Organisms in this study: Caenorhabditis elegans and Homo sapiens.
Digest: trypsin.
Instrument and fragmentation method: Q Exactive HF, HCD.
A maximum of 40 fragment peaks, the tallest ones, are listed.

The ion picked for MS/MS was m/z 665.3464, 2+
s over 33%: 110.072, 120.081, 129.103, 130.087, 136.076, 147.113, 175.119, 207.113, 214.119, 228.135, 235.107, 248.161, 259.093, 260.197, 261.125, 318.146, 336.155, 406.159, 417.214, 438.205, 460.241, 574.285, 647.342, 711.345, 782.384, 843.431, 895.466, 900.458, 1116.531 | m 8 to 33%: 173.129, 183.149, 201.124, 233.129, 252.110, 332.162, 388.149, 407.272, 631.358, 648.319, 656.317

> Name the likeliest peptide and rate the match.
YATVIAHNPDTK
Match probability: 0.99

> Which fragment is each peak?
m/z 110.072: immonium H
m/z 129.103: y(1)-H2O+
m/z 130.087: y(1)-NH3+
m/z 136.076: immonium Y
m/z 147.113: y(1)+
m/z 173.129: internal-TV-CO
m/z 201.124: internal-TV
m/z 207.113: a(2)+
m/z 235.107: b(2)+
m/z 248.161: y(2)+
m/z 252.110: internal-HN
m/z 318.146: b(3)-H2O+
m/z 336.155: b(3)+
m/z 417.214: b(4)-H2O+
m/z 460.241: y(4)+
m/z 574.285: y(5)+
m/z 711.345: y(6)+
m/z 782.384: y(7)+
m/z 895.466: y(8)+

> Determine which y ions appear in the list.
y1, y2, y4, y5, y6, y7 and y8.

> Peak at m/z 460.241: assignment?
m/z 460.241 corresponds to y(4)+, i.e. the last 4 residues (PDTK), charge 1+.

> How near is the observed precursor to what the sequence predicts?
From the calculated m/z, 665.3435, an error of +4.3 ppm follows.

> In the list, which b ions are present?
b2 and b3.